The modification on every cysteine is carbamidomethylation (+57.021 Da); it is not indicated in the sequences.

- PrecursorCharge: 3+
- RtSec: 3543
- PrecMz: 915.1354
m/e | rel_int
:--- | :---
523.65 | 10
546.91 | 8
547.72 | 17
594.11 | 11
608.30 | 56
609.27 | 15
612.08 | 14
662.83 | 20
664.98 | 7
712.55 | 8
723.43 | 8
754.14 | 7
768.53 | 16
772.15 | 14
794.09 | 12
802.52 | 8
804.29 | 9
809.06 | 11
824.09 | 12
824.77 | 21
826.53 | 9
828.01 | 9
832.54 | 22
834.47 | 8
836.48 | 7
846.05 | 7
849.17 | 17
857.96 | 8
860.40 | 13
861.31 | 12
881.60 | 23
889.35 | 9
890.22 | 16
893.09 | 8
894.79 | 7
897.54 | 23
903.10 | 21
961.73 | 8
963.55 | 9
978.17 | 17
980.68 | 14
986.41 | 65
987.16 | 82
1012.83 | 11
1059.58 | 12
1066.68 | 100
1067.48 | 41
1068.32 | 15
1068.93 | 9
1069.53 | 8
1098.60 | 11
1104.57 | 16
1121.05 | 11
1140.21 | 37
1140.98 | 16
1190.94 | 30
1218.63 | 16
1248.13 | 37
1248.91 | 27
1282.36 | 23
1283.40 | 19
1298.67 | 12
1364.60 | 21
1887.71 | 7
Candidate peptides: {"TFDTFCPLGPALVTKDSVADPHNLK": "99%"}
Formula: C123H191N31O38S
Error: +5.7 ppm
Bonds covered: 12 of 24
Stretches of unproven order: T1-F2, P7-P10, A11-L12, T14-K15, S17-A19, P21-K25
Marked peaks:
594.11,b(5)-H2O
608.30,y(5)
609.27,y(5) iso1
662.83,y(12)^2+
712.55,y(13)^2+
723.43,y(6)
754.14,b(6)-H2O
772.15,b(6)
804.29,y(15)^2+
824.77,b(15)^2+
832.54,y(23)^3+
881.60,y(17)^2+ or y(24)^3+
963.55,y(9)-NH3
980.68,y(9)
986.41,y(19)^2+
1059.58,b(20)-H2O^2+
1066.68,y(20)^2+
1068.93,b(20)^2+
1140.21,y(21)^2+
1190.94,y(22)^2+
1248.13,y(23)^2+

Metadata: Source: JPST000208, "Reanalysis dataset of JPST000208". The sample was taken from Homo sapiens. Experimental condition: material: cultured cells; health: colorectal cancer; mixed cell lines: SW480 (non-metastatic) and SW620 (metastatic). Protease used: trypsin. Data acquired on LTQ Orbitrap Velos. Fragments were measured at unit resolution, so match them within 0.5 m/z.